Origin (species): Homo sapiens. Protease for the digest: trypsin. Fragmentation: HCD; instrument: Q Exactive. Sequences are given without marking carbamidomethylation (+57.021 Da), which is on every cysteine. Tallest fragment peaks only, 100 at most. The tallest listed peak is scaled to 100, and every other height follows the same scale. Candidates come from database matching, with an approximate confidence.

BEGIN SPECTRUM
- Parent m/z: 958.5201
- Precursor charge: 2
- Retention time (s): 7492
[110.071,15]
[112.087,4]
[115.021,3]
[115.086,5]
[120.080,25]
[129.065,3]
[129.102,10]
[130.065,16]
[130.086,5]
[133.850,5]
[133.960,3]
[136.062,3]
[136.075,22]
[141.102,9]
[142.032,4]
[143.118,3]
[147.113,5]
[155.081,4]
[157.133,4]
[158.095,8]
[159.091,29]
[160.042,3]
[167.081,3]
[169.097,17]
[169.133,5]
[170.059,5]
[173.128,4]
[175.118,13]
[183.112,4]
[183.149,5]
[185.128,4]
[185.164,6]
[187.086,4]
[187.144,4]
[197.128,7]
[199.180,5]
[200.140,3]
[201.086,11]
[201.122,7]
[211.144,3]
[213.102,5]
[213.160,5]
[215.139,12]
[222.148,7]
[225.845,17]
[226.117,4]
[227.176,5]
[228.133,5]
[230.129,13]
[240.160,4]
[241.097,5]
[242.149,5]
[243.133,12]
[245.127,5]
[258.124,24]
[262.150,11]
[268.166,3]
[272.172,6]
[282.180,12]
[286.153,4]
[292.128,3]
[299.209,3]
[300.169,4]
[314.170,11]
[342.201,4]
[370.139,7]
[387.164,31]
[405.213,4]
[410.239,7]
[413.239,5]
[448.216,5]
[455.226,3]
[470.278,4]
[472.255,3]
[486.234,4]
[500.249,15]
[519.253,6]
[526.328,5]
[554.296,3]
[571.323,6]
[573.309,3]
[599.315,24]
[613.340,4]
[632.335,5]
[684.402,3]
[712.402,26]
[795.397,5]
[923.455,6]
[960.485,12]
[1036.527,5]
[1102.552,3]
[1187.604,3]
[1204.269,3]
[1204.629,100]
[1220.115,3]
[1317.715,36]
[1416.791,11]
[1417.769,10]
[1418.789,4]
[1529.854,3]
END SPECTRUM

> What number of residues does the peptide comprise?
Residues: 17.

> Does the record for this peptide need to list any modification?
No, there is none to report.

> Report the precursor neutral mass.
(m/z − 1.00728) × 2 = 1915.026 Da.

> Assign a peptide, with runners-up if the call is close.
WAELVLPALQYLAGESR
Match confidence: probable, 90%

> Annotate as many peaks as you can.
- 175.118: y1
- 262.150: y2
- 448.216: y4
- 519.253: y5
- 632.335: y6
- 795.397: y7
- 923.455: y8
- 554.296: y10 2+
- 1204.629: y11
- 1317.715: y12
- 1416.791: y13
- 1529.854: y14
- 258.124: b2
- 387.164: b3
- 500.249: b4
- 599.315: b5
- 712.402: b6
- 158.095: y1-NH3
- 245.127: y2-NH3
- 1187.604: y11-NH3
- 230.129: a2
- 472.255: a4
- 571.323: a5
- 684.402: a6
- 129.065: internal AG
- 141.102: internal PA-CO
- 157.133: internal AL-CO
- 169.097: internal PA
- 183.149: internal LP-CO
- 185.128: internal AL
- 185.164: internal LV-CO
- 201.086: internal AE
- 211.144: internal LP
- 213.160: internal LV
- 215.139: internal EL-CO
- 242.149: internal LQ
- 243.133: internal EL
- 282.180: internal LPA
- 292.128: internal QY
- 314.170: internal AEL
- 342.201: internal ELV
- 405.213: internal LQY
- 410.239: internal PALQ
- 413.239: internal AELV
- 112.087: immonium R-NH3
- 136.075: immonium Y
- 159.091: immonium W

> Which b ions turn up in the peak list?
b2, b3, b4, b5 and b6.

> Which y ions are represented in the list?
y1, y2, y4, y5, y6, y7, y8, y10, y11, y12, y13 and y14.

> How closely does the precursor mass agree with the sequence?
Referenced to the computed m/z of 958.5175, the error is +2.8 ppm.

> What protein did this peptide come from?
Nuclear factor related to kappa-B-binding protein (NFRKB, Q6P4R8), residues 423 to 439.